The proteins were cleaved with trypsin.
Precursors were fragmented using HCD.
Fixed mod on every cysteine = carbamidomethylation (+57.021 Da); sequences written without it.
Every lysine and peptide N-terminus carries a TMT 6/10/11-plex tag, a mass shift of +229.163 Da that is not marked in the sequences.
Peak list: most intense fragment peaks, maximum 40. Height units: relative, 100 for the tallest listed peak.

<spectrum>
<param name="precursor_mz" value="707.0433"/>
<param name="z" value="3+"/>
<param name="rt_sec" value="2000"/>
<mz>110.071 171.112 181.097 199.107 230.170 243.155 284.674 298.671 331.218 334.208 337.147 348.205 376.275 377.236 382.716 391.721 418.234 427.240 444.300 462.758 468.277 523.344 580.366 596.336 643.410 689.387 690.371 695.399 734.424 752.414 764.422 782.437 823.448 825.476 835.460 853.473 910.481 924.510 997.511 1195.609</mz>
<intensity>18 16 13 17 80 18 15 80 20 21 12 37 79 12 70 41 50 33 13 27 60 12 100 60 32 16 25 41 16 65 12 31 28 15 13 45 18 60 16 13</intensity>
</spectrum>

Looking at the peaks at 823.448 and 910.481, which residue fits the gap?
Subtraction gives 87.033, which matches the residue mass of serine (S) (87.032).

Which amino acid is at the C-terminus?
The residue is lysine (K).

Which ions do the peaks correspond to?
376.275 = y_1+, 523.344 = y_2+, 580.366 = y_3+, 752.414 = y_5+, 823.448 = y_6+, 910.481 = y_7+, 997.511 = y_8+, 1195.609 = y_10+, 331.218 = b_1+, 468.277 = b_2+, 596.336 = b_3+, 298.671 = b_3++, 695.399 = b_4+, 348.205 = b_4++, 782.437 = b_5+, 391.721 = b_5++, 853.473 = b_6+, 427.240 = b_6++, 924.510 = b_7+, 462.758 = b_7++, 764.422 = b_5-H2O+, 382.716 = b_5-H2O++, 835.460 = b_6-H2O+, 418.234 = b_6-H2O++, 825.476 = a_6+, 171.112 = int PT-CO, 181.097 = int PT-H2O, 199.107 = int PT, 110.071 = imm. H, 230.170 = intact tag

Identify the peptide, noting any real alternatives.
THQVSAAPTSSAGDGFK, near certain